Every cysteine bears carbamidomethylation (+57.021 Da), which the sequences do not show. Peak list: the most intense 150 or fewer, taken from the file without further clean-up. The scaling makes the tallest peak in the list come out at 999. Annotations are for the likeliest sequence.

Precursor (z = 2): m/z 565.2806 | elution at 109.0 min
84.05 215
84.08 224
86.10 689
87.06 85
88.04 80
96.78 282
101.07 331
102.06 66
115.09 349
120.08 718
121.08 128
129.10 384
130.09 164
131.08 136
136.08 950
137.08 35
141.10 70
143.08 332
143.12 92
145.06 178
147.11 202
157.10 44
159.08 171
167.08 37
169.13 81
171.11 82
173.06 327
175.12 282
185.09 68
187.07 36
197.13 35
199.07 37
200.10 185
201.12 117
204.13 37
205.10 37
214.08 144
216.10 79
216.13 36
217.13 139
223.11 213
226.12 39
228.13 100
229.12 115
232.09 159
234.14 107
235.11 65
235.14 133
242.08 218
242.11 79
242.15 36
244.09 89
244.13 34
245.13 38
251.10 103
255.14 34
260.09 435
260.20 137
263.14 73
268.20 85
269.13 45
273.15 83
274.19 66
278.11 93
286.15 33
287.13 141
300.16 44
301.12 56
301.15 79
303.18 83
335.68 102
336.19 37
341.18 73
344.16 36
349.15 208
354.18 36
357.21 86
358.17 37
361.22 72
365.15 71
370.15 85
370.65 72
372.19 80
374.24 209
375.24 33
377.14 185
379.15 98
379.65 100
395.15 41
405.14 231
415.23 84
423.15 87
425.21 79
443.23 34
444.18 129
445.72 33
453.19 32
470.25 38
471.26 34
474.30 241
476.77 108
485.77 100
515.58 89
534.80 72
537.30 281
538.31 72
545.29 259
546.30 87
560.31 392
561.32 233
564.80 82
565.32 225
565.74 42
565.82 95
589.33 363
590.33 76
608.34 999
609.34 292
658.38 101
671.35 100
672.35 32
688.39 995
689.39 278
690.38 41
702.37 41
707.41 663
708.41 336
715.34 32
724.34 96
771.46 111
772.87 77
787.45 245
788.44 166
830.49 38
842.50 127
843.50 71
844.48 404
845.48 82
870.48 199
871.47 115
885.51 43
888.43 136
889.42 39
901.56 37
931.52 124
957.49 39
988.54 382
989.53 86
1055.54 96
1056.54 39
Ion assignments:
m/z 147.11: y1
m/z 260.20: y2
m/z 374.24: y3
m/z 537.30: y4
m/z 608.34: y5
m/z 707.41: y6
m/z 870.48: y7
m/z 173.06: b2
m/z 260.09: b3
m/z 423.15: b4
m/z 129.10: y1-H2O
m/z 130.09: y1-NH3
m/z 357.21: y3-NH3
m/z 690.38: y6-NH3
m/z 470.25: y8-H2O 2+
m/z 242.08: b3-H2O
m/z 405.14: b4-H2O
m/z 88.04: a1
m/z 145.06: a2
m/z 232.09: a3
m/z 349.15: internal-AYN
m/z 84.08: K-NH3 immonium
m/z 86.10: L/I immonium
m/z 87.06: N immonium
m/z 136.08: Y immonium
m/z 137.08: Y immonium M+1
m/z 375.24: y3 M+1
m/z 538.31: y4 M+1
m/z 609.34: y5 M+1
m/z 708.41: y6 M+1
Matches:
* DGSYVAYNLK (prob. 0.99)
Elemental formula: C51H76N12O17; Precursor mass error: +1.3 ppm; Matched intensity: 36%; Bonds covered: 8 of 9
Likely also present: AAGSGVVDLSVR, 2+, precursor 565.81. Ions: b2 143.08, y1 175.12, b3 200.10, y2 274.19, b4 287.13, b5 344.16, y3 361.22, b6 443.23, y4 474.30, y5 589.33, y6 688.39, y8 844.48, y9 931.52, y10 988.54

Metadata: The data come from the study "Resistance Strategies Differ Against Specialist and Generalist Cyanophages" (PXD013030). Sample details: organism: Synechococcus; treatment: cyanophage infection. Enzyme: trypsin. MS/MS on Q Exactive, fragmentation by HCD.